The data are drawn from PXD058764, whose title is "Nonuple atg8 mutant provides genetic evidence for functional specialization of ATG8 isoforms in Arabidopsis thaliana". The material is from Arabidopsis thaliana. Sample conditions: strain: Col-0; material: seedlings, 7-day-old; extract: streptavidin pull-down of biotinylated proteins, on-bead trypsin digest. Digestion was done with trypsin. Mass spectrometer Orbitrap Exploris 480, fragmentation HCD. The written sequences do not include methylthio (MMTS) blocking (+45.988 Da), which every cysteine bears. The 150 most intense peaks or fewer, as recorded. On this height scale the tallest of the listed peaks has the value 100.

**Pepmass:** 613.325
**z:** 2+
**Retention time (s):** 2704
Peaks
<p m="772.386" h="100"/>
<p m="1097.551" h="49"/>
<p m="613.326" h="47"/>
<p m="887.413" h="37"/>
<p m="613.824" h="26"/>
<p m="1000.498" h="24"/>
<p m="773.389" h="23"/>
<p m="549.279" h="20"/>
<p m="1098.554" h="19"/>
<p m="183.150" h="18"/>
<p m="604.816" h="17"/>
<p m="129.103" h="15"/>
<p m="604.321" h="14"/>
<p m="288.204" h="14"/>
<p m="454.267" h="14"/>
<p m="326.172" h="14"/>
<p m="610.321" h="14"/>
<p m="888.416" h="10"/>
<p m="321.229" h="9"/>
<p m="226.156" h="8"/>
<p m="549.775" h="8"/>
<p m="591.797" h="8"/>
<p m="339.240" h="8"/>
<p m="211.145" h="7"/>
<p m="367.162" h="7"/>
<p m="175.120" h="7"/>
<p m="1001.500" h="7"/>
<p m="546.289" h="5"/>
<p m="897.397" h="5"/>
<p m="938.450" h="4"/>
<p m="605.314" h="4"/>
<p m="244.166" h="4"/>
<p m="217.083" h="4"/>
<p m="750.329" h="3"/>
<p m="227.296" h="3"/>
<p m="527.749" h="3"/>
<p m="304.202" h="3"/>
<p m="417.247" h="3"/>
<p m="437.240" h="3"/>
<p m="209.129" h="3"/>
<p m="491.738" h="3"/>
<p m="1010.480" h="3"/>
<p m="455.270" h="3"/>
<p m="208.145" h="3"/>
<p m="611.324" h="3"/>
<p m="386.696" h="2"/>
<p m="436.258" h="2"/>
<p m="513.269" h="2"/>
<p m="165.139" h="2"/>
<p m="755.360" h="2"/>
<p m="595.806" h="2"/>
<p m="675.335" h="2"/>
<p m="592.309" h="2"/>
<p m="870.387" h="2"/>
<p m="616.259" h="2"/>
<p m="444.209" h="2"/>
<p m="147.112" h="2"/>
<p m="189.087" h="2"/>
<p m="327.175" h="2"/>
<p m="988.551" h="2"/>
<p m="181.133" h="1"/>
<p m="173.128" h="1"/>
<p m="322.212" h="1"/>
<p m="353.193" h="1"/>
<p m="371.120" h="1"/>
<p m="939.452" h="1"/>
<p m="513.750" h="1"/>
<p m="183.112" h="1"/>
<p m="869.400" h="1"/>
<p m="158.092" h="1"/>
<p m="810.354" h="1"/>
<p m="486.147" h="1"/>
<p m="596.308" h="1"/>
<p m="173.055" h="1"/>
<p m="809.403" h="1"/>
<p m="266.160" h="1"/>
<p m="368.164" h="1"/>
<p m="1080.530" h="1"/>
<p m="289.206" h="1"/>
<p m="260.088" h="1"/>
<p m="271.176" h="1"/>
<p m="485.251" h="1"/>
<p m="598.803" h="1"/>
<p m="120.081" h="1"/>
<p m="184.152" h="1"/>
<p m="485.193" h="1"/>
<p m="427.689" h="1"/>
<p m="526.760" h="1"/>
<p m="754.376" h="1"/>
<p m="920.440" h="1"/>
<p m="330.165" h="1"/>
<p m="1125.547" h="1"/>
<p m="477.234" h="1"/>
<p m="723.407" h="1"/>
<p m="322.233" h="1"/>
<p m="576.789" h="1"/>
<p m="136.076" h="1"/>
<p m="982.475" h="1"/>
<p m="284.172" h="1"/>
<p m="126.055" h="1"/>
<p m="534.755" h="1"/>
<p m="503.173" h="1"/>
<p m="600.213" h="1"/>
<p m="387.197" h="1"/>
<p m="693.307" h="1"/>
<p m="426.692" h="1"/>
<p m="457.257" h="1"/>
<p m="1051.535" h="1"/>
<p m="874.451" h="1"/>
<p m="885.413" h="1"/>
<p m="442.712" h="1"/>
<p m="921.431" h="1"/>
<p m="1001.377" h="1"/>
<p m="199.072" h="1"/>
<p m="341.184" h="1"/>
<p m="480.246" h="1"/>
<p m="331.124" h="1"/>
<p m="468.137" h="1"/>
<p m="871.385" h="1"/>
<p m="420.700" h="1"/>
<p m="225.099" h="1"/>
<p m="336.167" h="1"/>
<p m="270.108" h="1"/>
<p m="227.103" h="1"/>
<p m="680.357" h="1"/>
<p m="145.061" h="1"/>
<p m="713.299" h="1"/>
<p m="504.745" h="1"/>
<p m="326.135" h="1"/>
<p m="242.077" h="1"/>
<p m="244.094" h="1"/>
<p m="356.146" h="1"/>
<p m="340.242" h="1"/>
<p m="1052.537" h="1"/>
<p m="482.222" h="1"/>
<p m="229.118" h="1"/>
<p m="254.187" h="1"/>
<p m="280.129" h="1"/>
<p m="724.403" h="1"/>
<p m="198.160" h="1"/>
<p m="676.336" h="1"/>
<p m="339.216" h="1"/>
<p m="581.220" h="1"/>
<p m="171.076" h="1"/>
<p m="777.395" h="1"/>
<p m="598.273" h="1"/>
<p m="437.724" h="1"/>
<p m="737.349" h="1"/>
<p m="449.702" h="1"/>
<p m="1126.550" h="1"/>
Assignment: KPIDPEEELR
Match probability: 99%
Other possibilities: none
Calculated monoisotopic mass: 1224.6350 Da; Cleavages seen: 9 of 9; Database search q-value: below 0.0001
Marked peaks: [(158.092, "y1-NH3"), (175.120, "y1"), (183.150, "internal PI-CO"), (184.152, "internal PI-CO M+1"), (198.160, "a2"), (208.145, "b2-H2O"), (209.129, "b2-NH3"), (211.145, "internal PI"), (226.156, "b2"), (227.103, "internal PE"), (229.118, "internal ID"), (271.176, "y2-NH3"), (288.204, "y2"), (289.206, "y2 M+1"), (321.229, "b3-H2O"), (322.212, "b3-NH3"), (322.233, "b3-H2O M+1"), (326.172, "internal PID"), (327.175, "internal PID M+1"), (339.240, "b3"), (340.242, "b3 M+1"), (356.146, "internal PEE"), (386.696, "y6++"), (387.197, "y6++ M+1"), (417.247, "y3"), (436.258, "b4-H2O"), (437.240, "b4-NH3"), (444.209, "y7++"), (454.267, "b4"), (455.270, "b4 M+1"), (485.193, "internal PEEE"), (546.289, "y4"), (549.279, "y9++"), (549.775, "y9++ M+1"), (598.273, "internal PEEEL"), (604.321, "precursor-H2O++"), (604.816, "precursor-NH3++"), (605.314, "precursor-NH3++ M+1"), (613.326, "precursor++"), (613.824, "precursor++ M+1"), (675.335, "y5"), (676.336, "y5 M+1"), (680.357, "b6"), (754.376, "y6-H2O"), (755.360, "y6-NH3"), (772.386, "y6"), (773.389, "y6 M+1"), (809.403, "b7"), (869.400, "y7-H2O"), (870.387, "y7-NH3"), (871.385, "y7-NH3 M+1"), (887.413, "y7"), (888.416, "y7 M+1"), (920.440, "b8-H2O"), (921.431, "b8-NH3"), (938.450, "b8"), (939.452, "b8 M+1"), (1000.498, "y8"), (1001.500, "y8 M+1"), (1051.535, "b9"), (1052.537, "b9 M+1"), (1080.530, "y9-NH3"), (1097.551, "y9"), (1098.554, "y9 M+1")]